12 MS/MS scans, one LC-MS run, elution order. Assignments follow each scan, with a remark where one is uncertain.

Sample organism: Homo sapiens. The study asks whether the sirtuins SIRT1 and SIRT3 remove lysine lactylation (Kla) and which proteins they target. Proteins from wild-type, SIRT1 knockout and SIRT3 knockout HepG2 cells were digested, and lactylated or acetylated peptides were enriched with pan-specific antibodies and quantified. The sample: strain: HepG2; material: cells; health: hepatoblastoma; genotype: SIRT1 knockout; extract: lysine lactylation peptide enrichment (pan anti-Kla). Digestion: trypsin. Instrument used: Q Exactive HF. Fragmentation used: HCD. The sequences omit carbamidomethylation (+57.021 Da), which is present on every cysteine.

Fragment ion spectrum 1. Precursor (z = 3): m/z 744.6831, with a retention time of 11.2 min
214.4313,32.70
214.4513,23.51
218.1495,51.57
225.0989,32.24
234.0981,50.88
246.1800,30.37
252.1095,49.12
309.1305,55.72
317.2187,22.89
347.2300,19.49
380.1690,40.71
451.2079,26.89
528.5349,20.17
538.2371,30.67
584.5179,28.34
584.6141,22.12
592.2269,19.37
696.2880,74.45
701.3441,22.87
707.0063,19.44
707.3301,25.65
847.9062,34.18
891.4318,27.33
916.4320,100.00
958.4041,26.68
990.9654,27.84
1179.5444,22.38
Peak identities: y2 (218.15); b3-H2O (234.10); b3 (252.11); b4 (309.13); y3 (317.22); b5 (380.17); b6 (451.21); b7 (538.24); b15(2+) (707.33); y17(2+) (847.91); y18(2+) (891.43); y10 (916.43); b21(2+) (958.40); y21(2+) (990.97); b13 (1179.54)
Possible sequences:
1) GGHGAASPSEK(lac)GAHPSGGADDVAK: 0.35

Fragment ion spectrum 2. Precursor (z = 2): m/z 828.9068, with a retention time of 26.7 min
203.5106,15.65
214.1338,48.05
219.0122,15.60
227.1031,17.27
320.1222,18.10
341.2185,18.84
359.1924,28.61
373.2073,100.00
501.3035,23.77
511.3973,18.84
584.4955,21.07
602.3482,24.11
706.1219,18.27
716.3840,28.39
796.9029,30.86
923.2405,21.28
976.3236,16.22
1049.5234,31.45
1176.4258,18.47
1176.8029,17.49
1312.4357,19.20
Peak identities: int(PE) (227.10); b3 (320.12); y3 (373.21); y4 (501.30); y5 (602.35); y6 (716.38); y9 (1049.52)
Possible sequences:
1) DGFSK(lac)SM(ox)VNTKPEK via the M+1 peak: 0.40

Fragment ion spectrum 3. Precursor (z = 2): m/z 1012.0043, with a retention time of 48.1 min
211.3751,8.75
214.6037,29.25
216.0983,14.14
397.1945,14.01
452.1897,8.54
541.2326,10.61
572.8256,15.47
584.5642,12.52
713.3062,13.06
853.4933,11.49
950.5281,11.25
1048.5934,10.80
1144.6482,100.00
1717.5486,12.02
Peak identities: b2 (216.10); y10(2+) (572.83); b7-H2O (713.31); y7 (853.49); y8 (950.53); y10 (1144.65)
Possible sequences:
1) TNIDESAM(ox)PPPPPQGVK(lac)R via the M+1 peak: 0.40

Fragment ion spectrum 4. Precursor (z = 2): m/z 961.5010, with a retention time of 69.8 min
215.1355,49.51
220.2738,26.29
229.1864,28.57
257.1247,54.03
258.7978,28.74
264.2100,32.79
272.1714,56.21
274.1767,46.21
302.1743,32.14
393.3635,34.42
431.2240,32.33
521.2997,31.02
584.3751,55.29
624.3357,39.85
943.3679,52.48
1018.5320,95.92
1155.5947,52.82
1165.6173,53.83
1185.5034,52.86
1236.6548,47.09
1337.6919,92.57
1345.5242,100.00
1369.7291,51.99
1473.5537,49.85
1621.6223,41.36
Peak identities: b3 (257.12); y4 (624.34); y9 (1165.62); y10 (1236.65); y11 (1337.69)
Possible sequences:
1) GQASQITASNLVQNYK(lac)K: 0.20
2) GQASQITASNLVQNYKK(lac): 0.15
These differ only in where the modification sits.

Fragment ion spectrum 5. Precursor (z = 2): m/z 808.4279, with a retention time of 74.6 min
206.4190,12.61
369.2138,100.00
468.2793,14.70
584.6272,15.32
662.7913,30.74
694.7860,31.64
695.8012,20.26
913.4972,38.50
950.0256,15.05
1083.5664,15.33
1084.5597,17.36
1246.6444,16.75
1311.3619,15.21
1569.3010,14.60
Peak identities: b3 (369.21); b4 (468.28); y8 (913.50); y10-CH4SO (1083.57); y11 (1246.64)
Possible sequences:
1) APK(lac)VSM(ox)PDVDLNLK via the M+1 peak: 0.40

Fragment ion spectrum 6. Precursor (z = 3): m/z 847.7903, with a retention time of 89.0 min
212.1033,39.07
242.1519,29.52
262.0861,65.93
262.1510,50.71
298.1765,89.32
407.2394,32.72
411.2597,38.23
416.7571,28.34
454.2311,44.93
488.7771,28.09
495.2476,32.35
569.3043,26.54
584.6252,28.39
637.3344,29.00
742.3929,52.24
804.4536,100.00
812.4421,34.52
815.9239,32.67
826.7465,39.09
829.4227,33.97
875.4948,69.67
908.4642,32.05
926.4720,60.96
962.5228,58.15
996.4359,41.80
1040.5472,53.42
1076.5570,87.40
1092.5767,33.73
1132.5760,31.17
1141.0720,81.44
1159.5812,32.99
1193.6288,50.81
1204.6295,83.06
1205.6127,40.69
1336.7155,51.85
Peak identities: int(LQ) (242.15); y2 (262.15); int(PK(lac)) (298.18); b4 (407.24); int(PK(lac)L) (411.26); b6-H2O (637.33); b7 (742.39); y8 (804.45); y9 (875.49); b9-H2O (908.46); b9 (926.47); y10 (962.52); y11 (1076.56); y12 (1204.63); b11-H2O (1205.61); b12 (1336.72)
Possible sequences:
1) GVLHTFSPSPK(lac)LQNSASATALVSR via the M+1 peak: 0.40

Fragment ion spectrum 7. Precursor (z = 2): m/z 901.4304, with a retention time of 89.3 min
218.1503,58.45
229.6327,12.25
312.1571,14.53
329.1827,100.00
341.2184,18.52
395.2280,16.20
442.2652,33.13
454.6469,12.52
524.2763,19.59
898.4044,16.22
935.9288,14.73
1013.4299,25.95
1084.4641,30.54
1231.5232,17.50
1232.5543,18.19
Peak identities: b2-NH3 (312.16); b2 (329.18); y3 (395.23); b3 (442.27); y4 (524.28); y7 (898.40); y8 (1013.43); y9 (1084.46); y10 (1231.52)
Possible sequences:
1) K(lac)QIQFADDMQEFTK via the M+1 peak: 0.90
Mods: lactylation on K1
Source protein: S-adenosylhomocysteine hydrolase-like protein 1 (AHCYL1, O43865)
Position in protein: 40-53
Organism: Homo sapiens
Residues the ladder does not order: K1-Q2, D8-Q10, F12-K14

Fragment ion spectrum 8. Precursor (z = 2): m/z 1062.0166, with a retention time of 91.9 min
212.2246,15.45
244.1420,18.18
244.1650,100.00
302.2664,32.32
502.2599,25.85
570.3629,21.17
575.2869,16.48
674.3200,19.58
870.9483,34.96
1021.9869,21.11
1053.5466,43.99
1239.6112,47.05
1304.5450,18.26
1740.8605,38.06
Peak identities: y2 (244.17); int(PGFK(lac)) (502.26); y5 (570.36); y16(2+) (870.95); y10 (1053.55); y12 (1239.61); y16 (1740.86)
Possible sequences:
1) FSM(ox)PGFK(lac)GEGPDVDVNLPK via the M+1 peak: 0.40

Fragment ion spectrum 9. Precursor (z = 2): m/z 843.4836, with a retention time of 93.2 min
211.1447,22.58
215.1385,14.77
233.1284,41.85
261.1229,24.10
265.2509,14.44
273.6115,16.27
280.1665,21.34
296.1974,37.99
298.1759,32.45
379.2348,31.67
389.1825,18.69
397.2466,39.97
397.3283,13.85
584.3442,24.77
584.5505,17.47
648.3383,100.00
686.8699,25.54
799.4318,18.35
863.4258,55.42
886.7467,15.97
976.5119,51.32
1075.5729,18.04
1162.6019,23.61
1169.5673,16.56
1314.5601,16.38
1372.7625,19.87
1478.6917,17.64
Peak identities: int(PL) (211.14); b2 (215.14); int(TVP-H2O) (280.17); b3-H2O (296.20); int(TVP) (298.18); int(VPLS) (397.25); y5 (648.34); y12(2+) (686.87); y7-CH4SO (799.43); y7 (863.43); y8 (976.51); y9 (1075.57); y10 (1162.60); y12 (1372.76)
Possible sequences:
1) ITVPLSVISQPM(ox)K(lac)GK: 0.65
2) ITVPLSVISQPM(ox)KGK(lac): 0.05
These differ only in where the modification sits.

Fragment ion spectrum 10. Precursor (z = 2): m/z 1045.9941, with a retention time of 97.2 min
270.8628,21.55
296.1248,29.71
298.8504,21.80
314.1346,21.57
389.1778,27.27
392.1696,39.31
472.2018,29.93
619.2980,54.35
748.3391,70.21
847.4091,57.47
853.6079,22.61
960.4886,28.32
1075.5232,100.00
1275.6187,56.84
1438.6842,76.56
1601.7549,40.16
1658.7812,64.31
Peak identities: b3-H2O (314.13); y3 (392.17); b5-H2O (472.20); y5 (619.30); y6 (748.34); y7 (847.41); y8 (960.49); y9 (1075.52); y10 (1275.62); y11 (1438.68); y12 (1601.75); y13 (1658.78)
Possible sequences:
1) ETTTGYYK(lac)DIVENICGR: 0.75

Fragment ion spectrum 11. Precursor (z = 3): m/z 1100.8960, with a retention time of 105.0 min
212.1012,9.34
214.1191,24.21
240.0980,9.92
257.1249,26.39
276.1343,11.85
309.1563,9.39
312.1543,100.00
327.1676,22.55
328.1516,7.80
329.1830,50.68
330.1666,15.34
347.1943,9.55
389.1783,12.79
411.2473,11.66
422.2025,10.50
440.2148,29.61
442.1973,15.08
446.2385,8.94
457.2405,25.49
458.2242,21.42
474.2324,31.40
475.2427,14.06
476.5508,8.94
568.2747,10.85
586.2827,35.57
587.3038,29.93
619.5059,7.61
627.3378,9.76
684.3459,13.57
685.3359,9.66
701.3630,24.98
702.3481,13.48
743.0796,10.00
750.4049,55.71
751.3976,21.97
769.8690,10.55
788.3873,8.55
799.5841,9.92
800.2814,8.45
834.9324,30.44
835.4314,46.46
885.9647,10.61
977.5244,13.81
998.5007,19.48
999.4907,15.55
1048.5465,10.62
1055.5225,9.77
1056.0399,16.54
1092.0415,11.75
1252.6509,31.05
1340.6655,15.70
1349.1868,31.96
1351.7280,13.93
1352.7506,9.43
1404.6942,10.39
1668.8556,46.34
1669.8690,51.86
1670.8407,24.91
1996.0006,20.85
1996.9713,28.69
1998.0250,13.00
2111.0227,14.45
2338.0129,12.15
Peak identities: int(GFA) (276.13); int(QPT-H2O) (309.16); int(QPT) (327.17); int(PET) (328.15); y3 (411.25); int(FANL) (446.24); int(PTQF) (474.23); int(PTQFIN) (701.36); y6 (750.40); y15(2+) (834.93); y15(2+) isotope (835.43); y8 (977.52); y18(2+) (998.50); y19(2+) (1055.52); y11 (1252.65); y12 (1351.73); y15 (1668.86); y15 isotope (1669.87); y18 (1996.00)
Possible sequences:
1) MSKQQPTQFINPETPGYVGFANLPNQVHR via the M+2 peak: 0.80

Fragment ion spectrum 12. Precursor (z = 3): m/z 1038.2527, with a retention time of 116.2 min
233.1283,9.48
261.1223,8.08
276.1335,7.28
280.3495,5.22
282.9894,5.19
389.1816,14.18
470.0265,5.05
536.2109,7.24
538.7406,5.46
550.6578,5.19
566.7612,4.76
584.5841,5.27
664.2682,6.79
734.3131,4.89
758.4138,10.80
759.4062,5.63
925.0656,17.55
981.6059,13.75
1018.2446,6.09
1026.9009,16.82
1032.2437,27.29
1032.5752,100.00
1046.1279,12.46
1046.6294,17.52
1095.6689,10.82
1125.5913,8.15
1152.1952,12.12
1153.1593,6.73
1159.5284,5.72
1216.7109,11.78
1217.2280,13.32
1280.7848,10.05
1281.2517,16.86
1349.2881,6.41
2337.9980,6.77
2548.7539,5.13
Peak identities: none made
Possible sequences: unknown